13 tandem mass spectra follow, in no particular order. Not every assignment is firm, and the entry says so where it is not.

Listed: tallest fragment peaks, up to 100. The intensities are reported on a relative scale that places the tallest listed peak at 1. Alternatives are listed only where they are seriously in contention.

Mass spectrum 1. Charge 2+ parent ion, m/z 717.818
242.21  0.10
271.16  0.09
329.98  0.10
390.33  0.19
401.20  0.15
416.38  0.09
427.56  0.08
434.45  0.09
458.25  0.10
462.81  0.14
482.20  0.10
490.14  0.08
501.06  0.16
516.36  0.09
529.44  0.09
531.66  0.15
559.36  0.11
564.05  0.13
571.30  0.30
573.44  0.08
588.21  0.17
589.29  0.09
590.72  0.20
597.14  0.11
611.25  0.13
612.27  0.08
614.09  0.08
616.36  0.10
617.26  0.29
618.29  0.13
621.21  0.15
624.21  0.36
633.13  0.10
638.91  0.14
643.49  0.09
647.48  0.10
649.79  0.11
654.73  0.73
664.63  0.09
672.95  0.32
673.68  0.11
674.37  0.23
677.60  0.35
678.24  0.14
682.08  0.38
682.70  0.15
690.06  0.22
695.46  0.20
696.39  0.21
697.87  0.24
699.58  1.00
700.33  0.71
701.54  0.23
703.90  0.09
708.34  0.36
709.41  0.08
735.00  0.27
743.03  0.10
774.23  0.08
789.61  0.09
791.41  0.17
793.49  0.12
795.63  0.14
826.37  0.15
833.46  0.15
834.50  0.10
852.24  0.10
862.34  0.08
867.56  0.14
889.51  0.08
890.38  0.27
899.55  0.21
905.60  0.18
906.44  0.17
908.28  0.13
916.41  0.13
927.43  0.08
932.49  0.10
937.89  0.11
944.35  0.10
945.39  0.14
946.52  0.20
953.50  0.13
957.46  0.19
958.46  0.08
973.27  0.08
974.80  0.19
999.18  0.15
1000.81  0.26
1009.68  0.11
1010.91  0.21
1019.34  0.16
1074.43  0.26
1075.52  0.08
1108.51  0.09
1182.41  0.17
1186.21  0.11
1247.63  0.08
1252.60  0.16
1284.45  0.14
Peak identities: 416.38 = y3 or b4; 573.44 = a6; 674.37 = y5; 708.34 = precursor-H2O++; 890.38 = b8; 905.60 = y7; 1019.34 = b9 or y8
ID: QESANAC(+57.02)EELQR
P(correct): 75%
Other possibilities: none close

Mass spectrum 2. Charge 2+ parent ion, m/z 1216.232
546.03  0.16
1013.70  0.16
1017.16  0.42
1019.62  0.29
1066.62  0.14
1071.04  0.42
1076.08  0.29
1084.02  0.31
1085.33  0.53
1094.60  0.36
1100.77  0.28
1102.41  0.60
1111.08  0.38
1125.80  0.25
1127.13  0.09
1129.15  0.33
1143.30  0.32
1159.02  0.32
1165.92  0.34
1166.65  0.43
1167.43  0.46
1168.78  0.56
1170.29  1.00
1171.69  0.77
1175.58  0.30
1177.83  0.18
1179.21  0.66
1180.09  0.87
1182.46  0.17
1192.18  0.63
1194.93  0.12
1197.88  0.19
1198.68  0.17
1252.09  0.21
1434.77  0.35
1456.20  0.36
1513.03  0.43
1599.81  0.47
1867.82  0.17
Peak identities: nothing assigned
ID: no peptide assigned

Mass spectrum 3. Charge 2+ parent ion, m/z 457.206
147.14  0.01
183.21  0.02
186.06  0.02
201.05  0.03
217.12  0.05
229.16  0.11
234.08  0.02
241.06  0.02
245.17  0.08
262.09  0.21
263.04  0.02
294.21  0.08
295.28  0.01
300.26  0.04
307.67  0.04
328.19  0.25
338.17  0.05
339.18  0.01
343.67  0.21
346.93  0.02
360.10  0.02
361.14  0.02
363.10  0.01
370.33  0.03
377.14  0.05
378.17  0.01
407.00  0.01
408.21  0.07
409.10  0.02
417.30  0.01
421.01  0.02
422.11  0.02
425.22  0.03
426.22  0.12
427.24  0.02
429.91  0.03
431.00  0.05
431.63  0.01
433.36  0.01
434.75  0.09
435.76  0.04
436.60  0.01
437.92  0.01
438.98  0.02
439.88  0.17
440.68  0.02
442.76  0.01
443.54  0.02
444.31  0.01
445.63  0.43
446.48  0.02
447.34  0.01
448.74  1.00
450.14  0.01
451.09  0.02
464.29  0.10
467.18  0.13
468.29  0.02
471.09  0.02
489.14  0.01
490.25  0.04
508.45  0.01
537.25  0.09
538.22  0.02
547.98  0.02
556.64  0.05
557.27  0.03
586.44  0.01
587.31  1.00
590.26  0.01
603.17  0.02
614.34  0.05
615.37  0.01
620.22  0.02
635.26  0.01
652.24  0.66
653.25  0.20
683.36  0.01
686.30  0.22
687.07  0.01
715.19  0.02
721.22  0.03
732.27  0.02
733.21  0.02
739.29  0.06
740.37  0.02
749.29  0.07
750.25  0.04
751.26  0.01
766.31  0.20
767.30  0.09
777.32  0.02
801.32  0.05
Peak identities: 234.08 = a2; 245.17 = b2-NH3; 262.09 = b2; 294.21 = y2; 377.14 = b3; 378.17 = b3 13C; 408.21 = y3; 409.10 = y3 13C; 537.25 = y4; 538.22 = y4 13C; 652.24 = y5; 653.25 = y5 13C; 739.29 = a6; 766.31 = y6; 767.30 = b6
ID: FNDENFK
P(correct): 95%
Other possibilities: none close
Formula: C41H56N10O14
Calculated mass: 912.3977 Da

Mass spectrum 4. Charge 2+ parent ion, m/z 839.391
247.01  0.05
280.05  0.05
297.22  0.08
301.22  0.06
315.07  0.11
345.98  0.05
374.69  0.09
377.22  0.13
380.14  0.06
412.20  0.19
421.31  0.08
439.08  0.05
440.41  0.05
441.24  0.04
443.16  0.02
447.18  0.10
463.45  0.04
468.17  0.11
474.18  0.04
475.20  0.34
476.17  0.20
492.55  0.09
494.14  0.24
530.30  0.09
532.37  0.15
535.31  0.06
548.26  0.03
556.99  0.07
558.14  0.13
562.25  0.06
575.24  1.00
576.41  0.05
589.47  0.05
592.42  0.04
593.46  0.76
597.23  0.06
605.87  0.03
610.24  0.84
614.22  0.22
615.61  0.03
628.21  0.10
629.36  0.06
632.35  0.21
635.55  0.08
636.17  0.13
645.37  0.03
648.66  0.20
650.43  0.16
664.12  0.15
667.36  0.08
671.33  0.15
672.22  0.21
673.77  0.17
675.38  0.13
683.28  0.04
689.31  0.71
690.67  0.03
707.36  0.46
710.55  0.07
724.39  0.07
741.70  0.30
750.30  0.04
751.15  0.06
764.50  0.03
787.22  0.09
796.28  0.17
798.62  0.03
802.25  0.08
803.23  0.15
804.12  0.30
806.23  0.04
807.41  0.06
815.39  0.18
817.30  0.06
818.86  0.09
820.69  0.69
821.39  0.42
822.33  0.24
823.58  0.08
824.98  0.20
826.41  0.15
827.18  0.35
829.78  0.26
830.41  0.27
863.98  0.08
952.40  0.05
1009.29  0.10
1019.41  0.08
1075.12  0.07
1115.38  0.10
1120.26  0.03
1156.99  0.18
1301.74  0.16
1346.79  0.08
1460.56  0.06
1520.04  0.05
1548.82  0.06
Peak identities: nothing assigned
ID: none found

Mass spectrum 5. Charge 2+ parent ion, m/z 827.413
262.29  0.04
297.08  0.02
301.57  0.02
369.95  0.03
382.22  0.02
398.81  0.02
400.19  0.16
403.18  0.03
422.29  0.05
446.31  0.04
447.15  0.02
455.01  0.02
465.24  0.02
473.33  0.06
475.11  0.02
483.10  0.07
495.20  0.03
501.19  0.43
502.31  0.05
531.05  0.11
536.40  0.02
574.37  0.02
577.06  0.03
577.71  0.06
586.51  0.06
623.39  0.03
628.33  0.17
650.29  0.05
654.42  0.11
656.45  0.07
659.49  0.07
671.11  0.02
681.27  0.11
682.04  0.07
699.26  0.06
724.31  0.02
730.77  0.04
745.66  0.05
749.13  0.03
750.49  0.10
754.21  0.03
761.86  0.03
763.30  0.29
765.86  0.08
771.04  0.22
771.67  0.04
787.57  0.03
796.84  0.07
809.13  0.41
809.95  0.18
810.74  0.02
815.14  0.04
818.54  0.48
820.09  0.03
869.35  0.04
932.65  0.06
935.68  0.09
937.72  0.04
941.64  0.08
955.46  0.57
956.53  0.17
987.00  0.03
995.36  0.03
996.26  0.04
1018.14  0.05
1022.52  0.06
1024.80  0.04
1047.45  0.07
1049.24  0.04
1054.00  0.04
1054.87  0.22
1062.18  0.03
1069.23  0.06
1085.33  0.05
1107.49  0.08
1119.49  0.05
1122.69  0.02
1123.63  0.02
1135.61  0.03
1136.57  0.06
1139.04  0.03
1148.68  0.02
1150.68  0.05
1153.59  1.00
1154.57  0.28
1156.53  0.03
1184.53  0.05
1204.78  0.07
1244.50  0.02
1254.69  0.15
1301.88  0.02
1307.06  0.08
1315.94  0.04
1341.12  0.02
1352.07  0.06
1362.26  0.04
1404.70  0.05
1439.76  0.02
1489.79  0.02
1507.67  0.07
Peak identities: 382.22 = b4-H2O; 400.19 = b4; 403.18 = y3; 501.19 = b5; 502.31 = b5 13C; 628.33 = y11++; 654.42 = y12-H2O++; 681.27 = b7-H2O; 699.26 = b7; 771.04 = y14++; 818.54 = precursor-H2O++; 955.46 = y8; 956.53 = y8 13C; 1135.61 = y10-H2O; 1136.57 = y10-NH3; 1153.59 = y10; 1154.57 = y10 13C; 1254.69 = y11; 1507.67 = b14
ID: (+42.01)-ASQATPTPAQQQQQK
P(correct): 99%
Other possibilities: none close
Formula: C68H112N22O26
Calculated mass: 1652.8118 Da
Organism: Ceratopteris richardii

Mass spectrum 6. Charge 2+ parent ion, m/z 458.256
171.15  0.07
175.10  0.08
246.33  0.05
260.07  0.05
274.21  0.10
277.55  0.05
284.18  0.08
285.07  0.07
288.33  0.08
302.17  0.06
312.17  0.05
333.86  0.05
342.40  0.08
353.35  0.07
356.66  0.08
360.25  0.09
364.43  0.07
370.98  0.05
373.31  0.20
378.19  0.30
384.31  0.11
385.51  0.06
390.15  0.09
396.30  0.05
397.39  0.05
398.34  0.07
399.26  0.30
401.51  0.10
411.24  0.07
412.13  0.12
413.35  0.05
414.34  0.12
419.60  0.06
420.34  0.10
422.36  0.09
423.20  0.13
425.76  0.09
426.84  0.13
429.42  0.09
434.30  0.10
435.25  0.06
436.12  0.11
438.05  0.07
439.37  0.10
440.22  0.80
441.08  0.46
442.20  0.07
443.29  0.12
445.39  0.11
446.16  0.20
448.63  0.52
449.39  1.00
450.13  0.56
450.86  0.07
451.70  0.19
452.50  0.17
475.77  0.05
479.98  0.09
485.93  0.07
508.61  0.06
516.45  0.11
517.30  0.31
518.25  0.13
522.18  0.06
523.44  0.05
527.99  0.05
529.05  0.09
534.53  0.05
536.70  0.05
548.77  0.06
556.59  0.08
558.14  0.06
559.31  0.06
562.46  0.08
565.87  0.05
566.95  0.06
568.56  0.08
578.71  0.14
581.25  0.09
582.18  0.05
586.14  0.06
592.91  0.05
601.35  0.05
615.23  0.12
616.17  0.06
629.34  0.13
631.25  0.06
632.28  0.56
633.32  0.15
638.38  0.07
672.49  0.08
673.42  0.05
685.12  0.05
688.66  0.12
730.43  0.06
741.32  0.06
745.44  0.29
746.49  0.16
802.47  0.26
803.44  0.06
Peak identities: 171.15 = b2; 175.10 = y1; 274.21 = y2; 284.18 = b3; 373.31 = y6++; 399.26 = b4; 443.29 = y3-NH3; 449.39 = precursor-H2O++; 450.13 = precursor-NH3++; 517.30 = y4; 518.25 = y4 13C; 632.28 = y5; 633.32 = y5 13C; 745.44 = y6; 746.49 = y6 13C; 802.47 = y7; 803.44 = y7 13C
ID: LGLDGWVR
P(correct): 80%
Other possibilities: none close

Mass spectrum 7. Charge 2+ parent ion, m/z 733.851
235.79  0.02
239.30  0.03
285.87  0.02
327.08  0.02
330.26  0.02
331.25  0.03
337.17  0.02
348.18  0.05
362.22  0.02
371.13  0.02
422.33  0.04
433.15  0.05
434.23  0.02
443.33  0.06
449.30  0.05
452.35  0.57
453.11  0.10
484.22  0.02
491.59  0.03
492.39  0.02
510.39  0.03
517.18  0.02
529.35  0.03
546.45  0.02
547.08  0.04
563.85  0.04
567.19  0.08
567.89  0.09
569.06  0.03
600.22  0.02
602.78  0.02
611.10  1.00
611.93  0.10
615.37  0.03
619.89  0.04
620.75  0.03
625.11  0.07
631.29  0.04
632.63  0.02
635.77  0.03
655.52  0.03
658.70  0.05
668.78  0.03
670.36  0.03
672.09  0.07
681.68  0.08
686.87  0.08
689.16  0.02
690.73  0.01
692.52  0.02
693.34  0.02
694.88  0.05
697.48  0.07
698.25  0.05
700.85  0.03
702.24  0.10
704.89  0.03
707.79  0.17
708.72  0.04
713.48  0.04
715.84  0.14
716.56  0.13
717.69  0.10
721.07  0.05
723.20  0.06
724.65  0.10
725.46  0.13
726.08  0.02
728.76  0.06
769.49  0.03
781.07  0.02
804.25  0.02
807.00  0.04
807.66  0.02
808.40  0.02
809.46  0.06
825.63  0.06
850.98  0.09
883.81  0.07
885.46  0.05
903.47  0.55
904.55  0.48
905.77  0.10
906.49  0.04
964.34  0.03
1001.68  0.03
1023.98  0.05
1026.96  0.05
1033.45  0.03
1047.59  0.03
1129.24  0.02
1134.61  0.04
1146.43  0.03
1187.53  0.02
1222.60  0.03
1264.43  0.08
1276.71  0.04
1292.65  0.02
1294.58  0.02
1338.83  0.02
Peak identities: nothing assigned
ID: unknown

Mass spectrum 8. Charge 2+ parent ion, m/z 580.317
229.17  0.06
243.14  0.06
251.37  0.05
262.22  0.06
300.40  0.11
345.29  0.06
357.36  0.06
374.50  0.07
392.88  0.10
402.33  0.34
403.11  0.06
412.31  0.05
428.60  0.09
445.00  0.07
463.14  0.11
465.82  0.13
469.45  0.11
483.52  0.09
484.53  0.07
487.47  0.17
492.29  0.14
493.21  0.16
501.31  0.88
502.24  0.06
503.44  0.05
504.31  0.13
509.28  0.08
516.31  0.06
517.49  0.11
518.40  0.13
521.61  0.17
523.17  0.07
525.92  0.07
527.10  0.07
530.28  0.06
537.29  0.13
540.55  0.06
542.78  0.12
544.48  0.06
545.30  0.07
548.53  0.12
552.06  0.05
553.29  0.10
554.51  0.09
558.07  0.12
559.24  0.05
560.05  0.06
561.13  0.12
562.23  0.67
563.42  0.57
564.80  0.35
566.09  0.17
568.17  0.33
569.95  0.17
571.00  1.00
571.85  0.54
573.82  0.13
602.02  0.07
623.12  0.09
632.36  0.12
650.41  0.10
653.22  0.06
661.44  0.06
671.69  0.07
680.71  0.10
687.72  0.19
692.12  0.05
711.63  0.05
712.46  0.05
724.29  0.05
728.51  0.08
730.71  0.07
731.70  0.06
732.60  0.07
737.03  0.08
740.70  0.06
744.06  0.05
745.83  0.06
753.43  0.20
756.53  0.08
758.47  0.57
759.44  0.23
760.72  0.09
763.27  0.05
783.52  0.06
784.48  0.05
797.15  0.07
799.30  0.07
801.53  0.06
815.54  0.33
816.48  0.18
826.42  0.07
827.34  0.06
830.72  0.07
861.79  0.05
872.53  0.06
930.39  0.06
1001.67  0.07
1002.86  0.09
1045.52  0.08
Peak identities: 345.29 = b3; 402.33 = b4; 501.31 = y8++; 571.00 = precursor-H2O++; 661.44 = y5; 758.47 = y6; 815.54 = y7; 816.48 = y7 13C; 872.53 = b8; 1001.67 = y8
ID: SAWGPPYLIR
P(correct): 95%
Other possibilities: none close
Formula: C56H82N14O13
Calculated mass: 1158.6186 Da
Organism: Ceratopteris richardii

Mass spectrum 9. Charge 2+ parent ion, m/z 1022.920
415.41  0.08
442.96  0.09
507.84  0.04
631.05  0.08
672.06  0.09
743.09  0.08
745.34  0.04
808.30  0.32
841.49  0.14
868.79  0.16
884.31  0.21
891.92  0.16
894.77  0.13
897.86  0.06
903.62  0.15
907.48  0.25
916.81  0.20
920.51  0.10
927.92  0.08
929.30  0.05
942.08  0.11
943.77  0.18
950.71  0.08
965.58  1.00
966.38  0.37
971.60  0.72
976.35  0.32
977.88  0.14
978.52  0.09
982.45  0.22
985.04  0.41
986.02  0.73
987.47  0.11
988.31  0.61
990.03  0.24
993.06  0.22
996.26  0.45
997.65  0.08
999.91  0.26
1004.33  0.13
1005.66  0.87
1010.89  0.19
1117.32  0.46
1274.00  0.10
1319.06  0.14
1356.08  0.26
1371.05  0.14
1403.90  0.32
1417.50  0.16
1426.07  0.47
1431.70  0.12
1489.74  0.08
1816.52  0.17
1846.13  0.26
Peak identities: nothing assigned
ID: none found

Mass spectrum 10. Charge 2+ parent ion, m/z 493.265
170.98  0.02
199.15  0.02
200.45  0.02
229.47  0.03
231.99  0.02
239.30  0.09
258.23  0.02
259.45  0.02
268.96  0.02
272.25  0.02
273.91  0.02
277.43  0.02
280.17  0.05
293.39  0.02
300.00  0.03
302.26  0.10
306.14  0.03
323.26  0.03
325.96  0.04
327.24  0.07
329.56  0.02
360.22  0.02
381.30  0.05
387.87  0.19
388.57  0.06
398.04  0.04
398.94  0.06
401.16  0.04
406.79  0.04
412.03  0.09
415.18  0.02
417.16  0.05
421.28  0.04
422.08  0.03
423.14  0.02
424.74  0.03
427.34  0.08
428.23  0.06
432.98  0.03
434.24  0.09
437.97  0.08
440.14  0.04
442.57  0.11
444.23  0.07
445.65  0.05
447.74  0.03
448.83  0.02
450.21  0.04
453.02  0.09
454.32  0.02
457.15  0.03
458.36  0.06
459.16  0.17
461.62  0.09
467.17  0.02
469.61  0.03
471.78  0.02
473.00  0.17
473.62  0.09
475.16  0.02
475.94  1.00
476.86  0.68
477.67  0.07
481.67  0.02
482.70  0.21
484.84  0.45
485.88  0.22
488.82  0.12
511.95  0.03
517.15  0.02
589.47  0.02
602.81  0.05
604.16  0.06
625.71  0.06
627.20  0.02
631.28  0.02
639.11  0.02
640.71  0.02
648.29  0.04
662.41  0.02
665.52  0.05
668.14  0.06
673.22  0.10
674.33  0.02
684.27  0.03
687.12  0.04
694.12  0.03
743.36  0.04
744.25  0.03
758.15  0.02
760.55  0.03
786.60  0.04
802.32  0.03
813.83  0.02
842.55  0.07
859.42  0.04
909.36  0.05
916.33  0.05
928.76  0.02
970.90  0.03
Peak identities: nothing assigned
ID: unknown

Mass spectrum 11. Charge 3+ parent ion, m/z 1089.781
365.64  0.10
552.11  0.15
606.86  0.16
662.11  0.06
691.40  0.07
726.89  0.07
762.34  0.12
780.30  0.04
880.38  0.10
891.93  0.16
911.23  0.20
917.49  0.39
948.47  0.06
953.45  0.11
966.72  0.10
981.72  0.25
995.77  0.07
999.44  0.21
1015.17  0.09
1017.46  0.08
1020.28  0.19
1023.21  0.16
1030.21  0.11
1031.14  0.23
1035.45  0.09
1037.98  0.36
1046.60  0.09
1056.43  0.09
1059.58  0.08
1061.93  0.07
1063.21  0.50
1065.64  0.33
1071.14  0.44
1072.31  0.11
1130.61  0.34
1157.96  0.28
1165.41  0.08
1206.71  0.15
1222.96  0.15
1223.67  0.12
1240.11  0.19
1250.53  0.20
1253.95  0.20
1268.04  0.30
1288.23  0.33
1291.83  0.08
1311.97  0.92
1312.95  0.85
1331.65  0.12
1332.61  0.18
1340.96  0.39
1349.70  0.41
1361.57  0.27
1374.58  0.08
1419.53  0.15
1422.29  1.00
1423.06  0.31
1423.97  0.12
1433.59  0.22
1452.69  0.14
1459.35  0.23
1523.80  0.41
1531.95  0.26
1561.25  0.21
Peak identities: nothing assigned
ID: unassigned

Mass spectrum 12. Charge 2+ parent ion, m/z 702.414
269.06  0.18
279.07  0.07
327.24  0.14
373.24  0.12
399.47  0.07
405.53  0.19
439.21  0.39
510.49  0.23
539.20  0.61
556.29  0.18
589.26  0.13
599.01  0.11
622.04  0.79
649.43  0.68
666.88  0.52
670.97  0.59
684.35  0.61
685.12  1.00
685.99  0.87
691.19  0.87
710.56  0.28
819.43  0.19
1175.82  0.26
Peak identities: nothing assigned
ID: not identified

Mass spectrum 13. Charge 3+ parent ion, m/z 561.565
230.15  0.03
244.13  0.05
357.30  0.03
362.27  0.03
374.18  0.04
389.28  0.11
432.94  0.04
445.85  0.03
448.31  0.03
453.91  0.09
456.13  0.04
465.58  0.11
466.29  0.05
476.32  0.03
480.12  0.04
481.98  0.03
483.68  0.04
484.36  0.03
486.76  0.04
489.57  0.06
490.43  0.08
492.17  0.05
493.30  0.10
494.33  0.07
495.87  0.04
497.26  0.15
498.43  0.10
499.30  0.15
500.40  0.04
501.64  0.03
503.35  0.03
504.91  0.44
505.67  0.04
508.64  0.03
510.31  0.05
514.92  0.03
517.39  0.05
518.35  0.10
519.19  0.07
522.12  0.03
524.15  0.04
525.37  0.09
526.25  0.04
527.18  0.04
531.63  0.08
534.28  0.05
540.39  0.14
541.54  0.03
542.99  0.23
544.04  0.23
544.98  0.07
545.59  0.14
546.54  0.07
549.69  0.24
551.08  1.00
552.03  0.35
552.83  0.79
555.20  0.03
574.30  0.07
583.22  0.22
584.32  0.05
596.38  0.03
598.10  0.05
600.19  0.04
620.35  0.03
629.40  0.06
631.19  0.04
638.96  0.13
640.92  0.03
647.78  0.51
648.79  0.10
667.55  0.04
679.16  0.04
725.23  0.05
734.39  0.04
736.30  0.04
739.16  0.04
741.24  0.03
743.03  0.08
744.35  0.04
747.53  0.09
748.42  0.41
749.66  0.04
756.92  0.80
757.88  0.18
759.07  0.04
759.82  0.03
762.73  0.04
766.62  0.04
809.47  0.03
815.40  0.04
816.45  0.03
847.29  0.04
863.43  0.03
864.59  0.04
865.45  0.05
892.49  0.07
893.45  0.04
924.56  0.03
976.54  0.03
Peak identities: nothing assigned
ID: no peptide assigned

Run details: In terms of species, the sample is from Ceratopteris richardii. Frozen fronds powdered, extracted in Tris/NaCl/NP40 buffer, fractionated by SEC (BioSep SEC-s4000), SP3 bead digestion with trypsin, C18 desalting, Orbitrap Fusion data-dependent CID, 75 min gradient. Digestion was done with trypsin. Which instrument? Orbitrap Fusion. Fragment masses are of low resolution, good to about 0.5 m/z.